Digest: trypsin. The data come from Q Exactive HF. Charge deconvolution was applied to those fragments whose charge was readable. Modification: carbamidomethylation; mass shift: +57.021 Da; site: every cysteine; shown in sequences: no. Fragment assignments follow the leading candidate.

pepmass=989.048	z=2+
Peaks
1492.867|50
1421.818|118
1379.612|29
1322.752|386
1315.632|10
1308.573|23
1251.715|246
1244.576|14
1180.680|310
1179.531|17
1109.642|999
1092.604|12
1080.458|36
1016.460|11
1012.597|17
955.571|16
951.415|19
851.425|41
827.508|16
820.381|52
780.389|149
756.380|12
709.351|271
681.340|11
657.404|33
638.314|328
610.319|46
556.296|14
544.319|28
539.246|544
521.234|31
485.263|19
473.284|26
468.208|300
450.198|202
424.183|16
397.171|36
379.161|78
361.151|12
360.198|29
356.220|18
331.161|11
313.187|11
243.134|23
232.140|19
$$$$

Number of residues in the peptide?
22 residues.

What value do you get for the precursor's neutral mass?
Using (m/z − 1.00728) × 2, the mass is 1976.081 Da.

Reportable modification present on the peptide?
No modification to report.

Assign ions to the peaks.
232.140,y2 +GR
360.198,y3 +Q
473.284,y4 +L
544.319,y5 +A
657.404,y6 +L
827.508,y8 +AV
955.571,y10 +GA
1012.597,y11 +G
1109.642,y12 +P
1180.680,y13 +A
1251.715,y14 +A
1322.752,y15 +A
1421.818,y16 +V
1492.867,y17 +A
397.171,b4-NH3
468.208,b5-NH3
539.246,b6-NH3
638.314,b7-NH3
709.351,b8-NH3
780.389,b9-NH3
851.425,b10-NH3
313.187,ALQ internal
331.161,STAA internal

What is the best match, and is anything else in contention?
QPSTAAVAAAPGGAAVLALQGR, confident

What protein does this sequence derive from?
AT-hook motif nuclear-localized protein 19 (AHL19, Q9SR17), residues 151 to 172.

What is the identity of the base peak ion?
Assignment for m/z 1109.642: y12, i.e. the last 12 residues (PGGAAVLALQGR), charge 1+.